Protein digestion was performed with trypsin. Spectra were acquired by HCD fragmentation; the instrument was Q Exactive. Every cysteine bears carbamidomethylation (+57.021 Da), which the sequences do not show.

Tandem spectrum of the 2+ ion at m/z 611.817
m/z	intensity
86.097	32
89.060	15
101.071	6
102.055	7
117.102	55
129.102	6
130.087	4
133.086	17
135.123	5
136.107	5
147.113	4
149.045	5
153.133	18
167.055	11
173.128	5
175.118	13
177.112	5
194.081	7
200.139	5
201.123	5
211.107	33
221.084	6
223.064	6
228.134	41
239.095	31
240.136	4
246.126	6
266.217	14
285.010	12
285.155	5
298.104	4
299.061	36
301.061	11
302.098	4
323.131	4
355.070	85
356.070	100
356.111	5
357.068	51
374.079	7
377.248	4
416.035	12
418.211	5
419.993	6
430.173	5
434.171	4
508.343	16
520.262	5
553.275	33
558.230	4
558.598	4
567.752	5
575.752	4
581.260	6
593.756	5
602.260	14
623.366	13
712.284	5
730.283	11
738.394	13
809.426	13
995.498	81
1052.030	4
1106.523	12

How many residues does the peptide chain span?
Length: 11 residues.

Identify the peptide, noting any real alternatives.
{"VQGEADDLEIK(+6.02)": "confident"}

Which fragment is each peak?
86.097 is L/I immonium; 101.071 is Q immonium; 102.055 is E immonium; 135.123 is y1-H2O; 136.107 is y1-NH3; 153.133 is y1; 200.139 is a2; 211.107 is b2-NH3; 228.134 is b2; 266.217 is y2; 285.155 is b3; 302.098 is ADD internal; 377.248 is y3-H2O; 508.343 is y4; 553.275 is y10-H2O++; 623.366 is y5; 738.394 is y6; 809.426 is y7; 995.498 is y9; 1106.523 is y10-NH3

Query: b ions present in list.
b2 and b3.